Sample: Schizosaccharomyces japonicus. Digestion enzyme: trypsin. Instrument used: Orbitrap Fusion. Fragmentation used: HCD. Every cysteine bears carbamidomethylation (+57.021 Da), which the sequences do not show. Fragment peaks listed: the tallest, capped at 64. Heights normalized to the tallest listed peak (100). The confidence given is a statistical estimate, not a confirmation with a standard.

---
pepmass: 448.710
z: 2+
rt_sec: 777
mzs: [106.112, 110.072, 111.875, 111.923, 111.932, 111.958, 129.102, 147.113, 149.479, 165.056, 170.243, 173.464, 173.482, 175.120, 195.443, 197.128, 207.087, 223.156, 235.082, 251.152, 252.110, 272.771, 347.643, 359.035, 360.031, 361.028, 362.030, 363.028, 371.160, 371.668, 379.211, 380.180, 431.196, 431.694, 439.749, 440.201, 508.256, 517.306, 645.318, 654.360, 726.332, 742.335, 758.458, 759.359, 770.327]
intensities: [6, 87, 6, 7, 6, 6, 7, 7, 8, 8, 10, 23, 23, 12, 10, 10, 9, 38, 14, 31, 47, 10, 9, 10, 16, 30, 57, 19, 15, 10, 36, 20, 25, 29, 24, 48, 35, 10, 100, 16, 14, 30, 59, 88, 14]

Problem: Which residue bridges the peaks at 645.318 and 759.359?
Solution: The interval measures 114.041 and matches asparagine (N), residue mass 114.043.

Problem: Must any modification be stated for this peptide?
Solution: Nope.

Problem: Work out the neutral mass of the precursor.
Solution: By the relation M = (m/z − 1.00728) × 2, M is 895.405 Da.

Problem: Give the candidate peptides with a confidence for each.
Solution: HNHEFGR [0.98]

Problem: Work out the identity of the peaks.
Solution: H immonium 110.072, y(1) 175.120, b(2)-NH3 235.082, b(2) 252.110, b(3)-H2O 371.160, y(6)-NH3²⁺ 371.668, y(3) 379.211, y(6)²⁺ 380.180, precursor-NH3²⁺ 440.201, y(4) 508.256, y(5) 645.318, y(6)-NH3 742.335, y(6) 759.359

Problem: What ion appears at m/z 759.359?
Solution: Ion y(6) is the peak at m/z 759.359: the last 6 residues (NHEFGR), charge 1+.

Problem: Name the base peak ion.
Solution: The peak at m/z 645.318 comes from y(5), that is, the last 5 residues (HEFGR), charge 1+.